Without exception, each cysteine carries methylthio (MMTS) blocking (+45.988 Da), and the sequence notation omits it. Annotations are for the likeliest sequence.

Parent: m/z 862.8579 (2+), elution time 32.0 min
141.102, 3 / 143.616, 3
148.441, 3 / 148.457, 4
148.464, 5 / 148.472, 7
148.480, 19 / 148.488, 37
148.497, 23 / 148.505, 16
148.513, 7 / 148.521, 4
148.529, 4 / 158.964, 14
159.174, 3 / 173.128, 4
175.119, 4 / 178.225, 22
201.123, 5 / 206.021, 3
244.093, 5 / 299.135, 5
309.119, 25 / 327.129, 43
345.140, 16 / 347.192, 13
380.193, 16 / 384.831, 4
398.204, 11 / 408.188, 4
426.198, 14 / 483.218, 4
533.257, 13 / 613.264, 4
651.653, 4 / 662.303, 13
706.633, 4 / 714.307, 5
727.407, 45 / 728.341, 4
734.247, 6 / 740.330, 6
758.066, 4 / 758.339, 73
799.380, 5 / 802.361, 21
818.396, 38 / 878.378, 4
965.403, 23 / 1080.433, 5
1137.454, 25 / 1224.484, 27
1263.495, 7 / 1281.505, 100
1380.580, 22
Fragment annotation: y3 +AEK at 347.19, y5 +GE at 533.26, y6 +E at 662.30, y8 +SE at 878.38, y9 +S at 965.40, y10 +D at 1080.43, y11 +G at 1137.45, y12 +S at 1224.48, y13 +G at 1281.51, y14 +V at 1380.58, b3 +EGG at 244.09, b4 +T at 345.14, y13-H2O at 1263.50, b4-H2O at 327.13, b5-H2O at 426.20, b6-H2O at 483.22, int(TV-CO) at 173.13, int(TV) at 201.12
Peptide call: EGGTVGSGDSSEEGEAEK - very high, 99%
PTMs: none; Calculated monoisotopic mass: 1723.7020 Da; Matched intensity: 43%; Protein: HIRA-interacting protein 3 (Hirip3, Q8BLH7); Stretches of unproven order: E1-G3, S11-E12, G14-E15, A16-K18

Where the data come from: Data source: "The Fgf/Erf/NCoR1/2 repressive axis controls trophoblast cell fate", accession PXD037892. Sample: Mus musculus. The sample: strain: TSGFP trophoblast stem cell line; material: trophoblast stem cells; genotype: Tbl1x-3xFlag overexpression; treatment: PD0325901; dose: 3 µM; extract: anti-FLAG co-immunoprecipitation of nuclear extract, on-bead digest; method: Orbitrap Fusion Lumos. Peptides were produced with trypsin as the protease. Precursors were fragmented using HCD.